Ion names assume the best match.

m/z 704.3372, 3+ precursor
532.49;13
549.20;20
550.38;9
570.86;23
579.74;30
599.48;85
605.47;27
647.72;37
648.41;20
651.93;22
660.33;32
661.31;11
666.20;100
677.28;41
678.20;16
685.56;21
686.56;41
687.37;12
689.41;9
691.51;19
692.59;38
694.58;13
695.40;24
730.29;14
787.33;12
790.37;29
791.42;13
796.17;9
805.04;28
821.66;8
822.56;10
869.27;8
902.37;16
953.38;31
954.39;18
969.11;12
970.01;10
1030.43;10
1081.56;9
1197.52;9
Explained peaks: y5+ 549.20, y6+ 677.28, y7+ 790.37, y8+ 953.38, y9+ 1081.56, y10++ 605.47, y12++ 691.51, y14++ 805.04, y15++ 869.27, y18+++ 666.20, b7+ 730.29, b8+ 787.33, b9+ 902.37, b10+ 1030.43, b18++ 969.11, b11-H2O++ 570.86, b11++ or y15+++ 579.74, y5+ isotope 550.38, y6+ isotope 678.20, y7+ isotope 791.42, y8+ isotope 954.39
Best hit: DGSDKNIGDKQYLQTTGDR (confident, 99%)
Elemental formula: C86H139N27O35
Mass error: -1.4 ppm
Intensity explained: 53%
Precursor neutral mass: 2109.990 Da
Stretches of unproven order: G2-D4, N6-I7, T15-D18

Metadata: Taxonomy: Magallana gigas. Sample conditions: material: gill mitochondria; extract: phosphoprotein-enriched mitochondrial proteins. The proteins had been digested by trypsin. Fragment m/z values are accurate only to about 0.5.